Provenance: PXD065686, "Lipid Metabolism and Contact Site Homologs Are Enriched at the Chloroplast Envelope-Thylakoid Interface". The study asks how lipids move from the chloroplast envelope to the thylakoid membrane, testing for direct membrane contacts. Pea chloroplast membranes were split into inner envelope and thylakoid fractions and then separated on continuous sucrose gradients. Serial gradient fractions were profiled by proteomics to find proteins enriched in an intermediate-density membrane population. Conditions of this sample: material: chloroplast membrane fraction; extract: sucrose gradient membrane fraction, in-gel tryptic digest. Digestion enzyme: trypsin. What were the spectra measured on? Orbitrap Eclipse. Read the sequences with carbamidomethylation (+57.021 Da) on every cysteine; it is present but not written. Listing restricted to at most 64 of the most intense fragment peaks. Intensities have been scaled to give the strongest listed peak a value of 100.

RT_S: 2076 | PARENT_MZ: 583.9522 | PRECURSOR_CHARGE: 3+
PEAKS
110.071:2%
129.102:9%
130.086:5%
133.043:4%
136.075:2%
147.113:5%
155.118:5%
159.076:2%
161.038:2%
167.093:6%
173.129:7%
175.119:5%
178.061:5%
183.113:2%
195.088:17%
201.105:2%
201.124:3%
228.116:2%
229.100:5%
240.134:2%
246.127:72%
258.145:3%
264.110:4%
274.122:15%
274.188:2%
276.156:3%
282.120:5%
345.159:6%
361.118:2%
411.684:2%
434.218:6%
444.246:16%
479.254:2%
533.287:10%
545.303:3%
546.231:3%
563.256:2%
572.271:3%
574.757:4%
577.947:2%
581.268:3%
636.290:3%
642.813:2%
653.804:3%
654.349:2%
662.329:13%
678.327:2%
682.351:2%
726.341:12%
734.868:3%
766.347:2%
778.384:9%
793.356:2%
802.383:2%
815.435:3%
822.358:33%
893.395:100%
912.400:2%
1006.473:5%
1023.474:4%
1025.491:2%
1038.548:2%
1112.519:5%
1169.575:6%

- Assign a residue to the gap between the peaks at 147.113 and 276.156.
  The two peaks differ by 129.043; this matches glutamate (E), residue mass 129.043.

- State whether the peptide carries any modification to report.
  Negative.

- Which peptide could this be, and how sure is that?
  GHSLADPDELRDPAEK [0.99]

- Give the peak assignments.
  * 195.088 = b2
* 444.246 = y4
* 726.341 = internal PDELRD
* 129.102 = y1-18
* 778.384 = y14^2
* 167.093 = a2
* 1169.575 = y10
* 130.086 = y1-17
* 282.120 = b3
* 147.113 = y1
* 264.110 = b3-18
* 258.145 = y2-18
* 734.868 = y13^2
* 581.268 = b6
* 653.804 = b12^2
* 276.156 = y2
* 577.947 = parent-18^3
* 678.327 = b7
* 479.254 = y8^2
* 563.256 = b6-18
* 793.356 = b8
* 110.071 = imm. H
* 642.813 = y11^2
Probable second peptide in the scan: CIACEVCVR (2+), giving y1 175.119, b2 274.122, y2 274.188, b3 345.159, y3 434.218, y4 533.287, y5 662.329, y6 822.358, y7 893.395